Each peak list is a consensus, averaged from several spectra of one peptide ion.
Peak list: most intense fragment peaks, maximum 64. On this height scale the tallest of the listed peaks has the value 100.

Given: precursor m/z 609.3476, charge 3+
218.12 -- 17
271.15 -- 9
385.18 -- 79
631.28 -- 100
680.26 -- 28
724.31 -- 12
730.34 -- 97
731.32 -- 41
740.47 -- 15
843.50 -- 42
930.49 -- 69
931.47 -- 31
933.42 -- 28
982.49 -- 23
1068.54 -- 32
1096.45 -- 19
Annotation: y8 843.50; y9 +S 930.49; b4 385.18; y9 iso1 931.47
Candidate: LLTGLFNHSVQAIISGR
Match probability: 0.60

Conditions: Sample from Zea mays. Acquired with HCD fragmentation. MS2 resolution: low (0.5 m/z tolerance).